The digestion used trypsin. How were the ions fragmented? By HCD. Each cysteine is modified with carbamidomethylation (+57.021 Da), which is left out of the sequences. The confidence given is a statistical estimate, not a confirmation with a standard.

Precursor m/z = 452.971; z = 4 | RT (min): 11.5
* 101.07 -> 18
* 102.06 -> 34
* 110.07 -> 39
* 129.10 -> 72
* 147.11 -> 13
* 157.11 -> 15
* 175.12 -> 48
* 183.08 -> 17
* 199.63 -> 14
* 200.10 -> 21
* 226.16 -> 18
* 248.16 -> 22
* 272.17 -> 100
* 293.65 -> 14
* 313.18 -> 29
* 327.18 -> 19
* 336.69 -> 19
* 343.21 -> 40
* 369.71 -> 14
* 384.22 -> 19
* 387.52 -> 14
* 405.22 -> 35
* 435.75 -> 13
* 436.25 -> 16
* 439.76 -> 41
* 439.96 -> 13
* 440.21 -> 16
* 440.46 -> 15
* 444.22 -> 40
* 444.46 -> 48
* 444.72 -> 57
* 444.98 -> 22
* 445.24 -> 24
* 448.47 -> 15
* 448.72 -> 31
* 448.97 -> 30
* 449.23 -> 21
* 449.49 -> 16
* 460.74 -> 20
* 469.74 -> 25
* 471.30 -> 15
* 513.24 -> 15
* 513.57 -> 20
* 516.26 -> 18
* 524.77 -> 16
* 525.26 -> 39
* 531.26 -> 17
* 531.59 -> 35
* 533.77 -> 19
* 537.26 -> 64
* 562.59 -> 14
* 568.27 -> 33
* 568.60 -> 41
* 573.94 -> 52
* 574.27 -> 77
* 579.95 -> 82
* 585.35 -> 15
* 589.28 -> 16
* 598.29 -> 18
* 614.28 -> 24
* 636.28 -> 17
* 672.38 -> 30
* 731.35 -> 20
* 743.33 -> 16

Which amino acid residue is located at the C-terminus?
R, that is, arginine.

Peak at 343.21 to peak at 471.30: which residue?
Spacing 128.09 -> lysine (K), residue mass 128.09.

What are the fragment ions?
{"y1 +R": 175.12, "y2 +P": 272.17, "y3 +A": 343.21, "y4 +K": 471.30, "y5 +N": 585.35, "y6 +S": 672.38, "y6^2+": 336.69, "y7^2+ +H": 405.22, "y8^2+ +E": 469.74, "y9^2+ +Q": 533.77, "y10^2+ +E": 598.29, "y13^3+ +REE": 537.26, "y14^3+ +Q": 579.95, "b2 +AQ": 200.10, "b5 +REE": 614.28, "b6 +E": 743.33, "b13^3+": 513.24, "y1-H2O": 157.11, "y8-H2O^2+": 460.74, "y9-H2O^2+": 524.77, "y9-NH3^2+": 525.26, "y10-H2O^2+": 589.28, "b2-NH3": 183.08, "precursor-H2O^4+": 448.47, "imm(Q)": 101.07, "imm(E)": 102.06, "imm(H)": 110.07, "precursor-H2O^4+ 13C": 448.72, "precursor-H2O^4+ 13C2": 448.97, "b13^3+ 13C": 513.57}

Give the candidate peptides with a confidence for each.
AQREEEQEHSNKAPR (secure)

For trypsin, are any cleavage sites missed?
2, after R3 and K12.

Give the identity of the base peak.
m/z 272.17 is assigned as y2, that is, the last 2 residues (PR), charge 1+.

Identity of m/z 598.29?
Peak at m/z 598.29, assigned y10^2+: the last 10 residues (EQEHSNKAPR), charge 2+.